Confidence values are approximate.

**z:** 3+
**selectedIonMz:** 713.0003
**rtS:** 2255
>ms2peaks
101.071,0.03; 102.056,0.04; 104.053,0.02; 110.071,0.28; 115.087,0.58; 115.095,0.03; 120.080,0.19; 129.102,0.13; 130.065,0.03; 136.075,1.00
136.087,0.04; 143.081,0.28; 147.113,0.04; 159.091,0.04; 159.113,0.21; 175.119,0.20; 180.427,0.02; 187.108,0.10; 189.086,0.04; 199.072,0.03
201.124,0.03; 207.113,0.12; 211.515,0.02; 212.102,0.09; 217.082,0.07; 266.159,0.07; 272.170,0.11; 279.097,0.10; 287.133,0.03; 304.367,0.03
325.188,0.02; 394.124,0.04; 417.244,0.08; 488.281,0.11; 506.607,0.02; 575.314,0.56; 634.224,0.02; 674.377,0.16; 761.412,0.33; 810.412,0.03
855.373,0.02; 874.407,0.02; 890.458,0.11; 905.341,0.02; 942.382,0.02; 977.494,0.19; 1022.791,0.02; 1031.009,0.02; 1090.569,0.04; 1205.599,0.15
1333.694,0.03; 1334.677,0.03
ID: AAYDDMHKDLSESVSALER (99%)
Molecular formula: C89H141N25O34S | Monoisotopic mass: 2135.9793 Da | Precursor mass error: -0.1 ppm | Neutral mass: 2135.979 Da | Order not fixed by the main ion series: Y3-H7, L17-E18
Peaks accounted for: 102.056 -> imm(E), 104.053 -> imm(M), 110.071 -> imm(H), 115.087 -> a2, 136.075 -> imm(Y), 143.081 -> b2, 159.113 -> int(SV-CO), 175.119 -> y1, 187.108 -> int(SV), 189.086 -> int(SE-CO), 199.072 -> int(SE-H2O), 201.124 -> int(LS), 217.082 -> int(SE), 266.159 -> int(HK), 279.097 -> int(YD), 287.133 -> y2-NH3, 394.124 -> int(YDD), 417.244 -> y3, 488.281 -> y4, 575.314 -> y5, 674.377 -> y6, 761.412 -> y7, 890.458 -> y8, 977.494 -> y9, 1090.569 -> y10, 1205.599 -> y11, 1333.694 -> y12

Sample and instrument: The material is from Prorocentrum donghaiense. Sample details: material: cells (field phytoplankton); setting: coastal sea, dinoflagellate bloom area; extract: tryptic peptides, high-pH reversed-phase fraction. The peptides result from digestion with trypsin. How were the spectra acquired? On Q Exactive HF, using HCD.